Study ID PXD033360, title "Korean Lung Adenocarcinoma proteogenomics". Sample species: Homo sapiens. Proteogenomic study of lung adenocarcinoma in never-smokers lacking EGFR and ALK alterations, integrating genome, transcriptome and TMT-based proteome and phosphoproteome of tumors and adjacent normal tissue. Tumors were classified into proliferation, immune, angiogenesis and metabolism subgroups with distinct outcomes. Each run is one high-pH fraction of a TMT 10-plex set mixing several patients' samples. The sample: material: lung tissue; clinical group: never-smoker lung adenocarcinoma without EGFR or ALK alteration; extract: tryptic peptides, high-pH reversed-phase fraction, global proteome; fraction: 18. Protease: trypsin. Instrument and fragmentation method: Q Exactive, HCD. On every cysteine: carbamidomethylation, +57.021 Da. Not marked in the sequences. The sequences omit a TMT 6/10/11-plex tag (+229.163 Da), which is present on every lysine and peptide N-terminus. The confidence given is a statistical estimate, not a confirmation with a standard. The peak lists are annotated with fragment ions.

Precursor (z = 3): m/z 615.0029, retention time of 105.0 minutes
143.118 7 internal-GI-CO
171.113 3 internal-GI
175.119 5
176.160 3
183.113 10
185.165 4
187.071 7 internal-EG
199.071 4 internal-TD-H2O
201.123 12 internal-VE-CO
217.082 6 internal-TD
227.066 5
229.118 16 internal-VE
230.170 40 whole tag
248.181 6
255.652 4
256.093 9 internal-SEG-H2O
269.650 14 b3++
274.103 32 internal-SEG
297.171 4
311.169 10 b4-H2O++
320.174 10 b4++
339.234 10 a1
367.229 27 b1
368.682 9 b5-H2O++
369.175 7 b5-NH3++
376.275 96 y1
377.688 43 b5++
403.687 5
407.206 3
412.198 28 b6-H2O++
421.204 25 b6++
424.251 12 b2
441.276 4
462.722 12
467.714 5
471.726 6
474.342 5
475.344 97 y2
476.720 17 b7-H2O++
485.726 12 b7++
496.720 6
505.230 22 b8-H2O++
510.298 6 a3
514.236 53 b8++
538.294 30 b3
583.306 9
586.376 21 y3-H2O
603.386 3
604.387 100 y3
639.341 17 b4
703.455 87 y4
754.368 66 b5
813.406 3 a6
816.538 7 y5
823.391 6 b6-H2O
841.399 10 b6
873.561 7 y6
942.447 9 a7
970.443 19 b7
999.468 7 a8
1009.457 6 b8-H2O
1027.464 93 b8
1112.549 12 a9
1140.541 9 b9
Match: HGNTDSEGIVEVK (prob. 0.99)
Monoisotopic mass: 1841.9889 Da
Precursor error: -1.1 ppm
Intensity explained: 92%
Bonds covered: 12 of 12
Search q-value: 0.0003
Protein: Complement factor I (CFI, P05156)
Location: 118-130
Species: Homo sapiens
Residues whose order the peaks leave open: none